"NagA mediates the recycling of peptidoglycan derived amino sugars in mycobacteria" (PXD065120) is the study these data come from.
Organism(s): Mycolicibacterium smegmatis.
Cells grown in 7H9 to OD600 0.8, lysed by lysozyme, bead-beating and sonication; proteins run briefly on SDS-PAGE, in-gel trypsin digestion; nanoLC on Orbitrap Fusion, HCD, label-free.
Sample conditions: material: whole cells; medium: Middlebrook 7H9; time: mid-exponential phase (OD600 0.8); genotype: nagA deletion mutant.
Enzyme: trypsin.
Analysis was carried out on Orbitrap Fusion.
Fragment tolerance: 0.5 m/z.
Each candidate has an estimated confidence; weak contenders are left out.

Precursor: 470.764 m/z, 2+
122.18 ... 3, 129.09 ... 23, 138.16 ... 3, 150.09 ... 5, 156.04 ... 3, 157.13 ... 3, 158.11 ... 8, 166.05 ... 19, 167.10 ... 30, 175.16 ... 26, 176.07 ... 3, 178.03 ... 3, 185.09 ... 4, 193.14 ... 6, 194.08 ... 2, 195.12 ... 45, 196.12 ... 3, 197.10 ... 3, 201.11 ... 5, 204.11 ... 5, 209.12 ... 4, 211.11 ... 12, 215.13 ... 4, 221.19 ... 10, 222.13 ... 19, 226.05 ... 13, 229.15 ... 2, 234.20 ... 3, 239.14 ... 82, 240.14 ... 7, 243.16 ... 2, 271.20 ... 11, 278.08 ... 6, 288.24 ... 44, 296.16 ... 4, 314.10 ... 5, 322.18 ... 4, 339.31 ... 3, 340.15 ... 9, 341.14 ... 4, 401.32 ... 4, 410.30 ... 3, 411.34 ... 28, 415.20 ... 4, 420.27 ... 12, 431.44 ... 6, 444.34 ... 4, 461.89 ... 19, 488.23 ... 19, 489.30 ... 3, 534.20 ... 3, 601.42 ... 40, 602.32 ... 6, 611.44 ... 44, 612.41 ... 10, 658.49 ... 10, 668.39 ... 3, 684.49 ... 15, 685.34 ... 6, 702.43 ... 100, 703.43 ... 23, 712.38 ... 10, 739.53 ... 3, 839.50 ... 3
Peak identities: 158.11: y1-NH3, 175.16: y1, 211.11: a2, 221.19: b2-H2O, 222.13: b2-NH3, 239.14: b2, 271.20: y2-NH3, 288.24: y2, 322.18: b3-H2O, 340.15: b3, 411.34: y7-H2O++, 420.27: y7++, 461.89: parent-H2O++, 488.23: y4, 489.30: y4 isotope, 601.42: y5, 602.32: y5 isotope, 684.49: y6-H2O, 702.43: y6, 703.43: y6 isotope, 839.50: y7
Possible peptides:
- THTLAELR - 99%
Elemental formula: C40H69N13O13
Theoretical neutral mass: 939.5138 Da
Bonds covered: 6 of 7
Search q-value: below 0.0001
Observed mass: 939.513 Da
Residues whose order the peaks leave open: A5-E6